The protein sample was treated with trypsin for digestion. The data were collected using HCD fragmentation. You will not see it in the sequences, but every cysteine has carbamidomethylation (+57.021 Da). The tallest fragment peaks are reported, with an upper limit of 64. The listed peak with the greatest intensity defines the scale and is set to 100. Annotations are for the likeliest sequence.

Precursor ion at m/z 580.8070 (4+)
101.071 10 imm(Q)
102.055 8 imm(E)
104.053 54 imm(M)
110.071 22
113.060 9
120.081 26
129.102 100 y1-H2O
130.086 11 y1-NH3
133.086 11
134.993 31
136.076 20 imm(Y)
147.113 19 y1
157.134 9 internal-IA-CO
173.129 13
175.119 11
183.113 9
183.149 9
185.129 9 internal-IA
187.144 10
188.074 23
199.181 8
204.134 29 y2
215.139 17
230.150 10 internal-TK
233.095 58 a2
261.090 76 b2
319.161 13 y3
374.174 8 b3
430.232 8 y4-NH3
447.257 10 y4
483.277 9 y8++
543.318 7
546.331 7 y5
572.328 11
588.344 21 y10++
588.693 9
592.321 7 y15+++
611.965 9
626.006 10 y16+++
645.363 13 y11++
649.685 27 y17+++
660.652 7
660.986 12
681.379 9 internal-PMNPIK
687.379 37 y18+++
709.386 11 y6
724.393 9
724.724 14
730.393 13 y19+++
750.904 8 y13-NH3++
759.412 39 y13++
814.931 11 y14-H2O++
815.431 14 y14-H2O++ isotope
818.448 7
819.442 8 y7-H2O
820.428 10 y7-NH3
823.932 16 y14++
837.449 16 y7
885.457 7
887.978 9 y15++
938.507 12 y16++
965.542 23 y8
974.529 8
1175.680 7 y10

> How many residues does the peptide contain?
20 amino acid residues.

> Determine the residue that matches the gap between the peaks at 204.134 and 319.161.
The gap equals 115.027 and corresponds to aspartate (D), which has a residue mass of 115.027.

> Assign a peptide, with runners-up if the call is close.
1. MEIATKEPMNPIKQYVKDGK (almost certain)

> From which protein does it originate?
Inorganic pyrophosphatase 2, mitochondrial (PPA2, Q9H2U2), residues 106 to 125.

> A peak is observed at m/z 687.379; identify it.
mz=687.379; ion=y18+++; description=the last 18 residues (IATKEPMNPIKQYVKDGK), charge 3+

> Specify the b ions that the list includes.
b2 and b3.

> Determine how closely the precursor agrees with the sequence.
Theory gives m/z 580.8064; the error is then +1.0 ppm.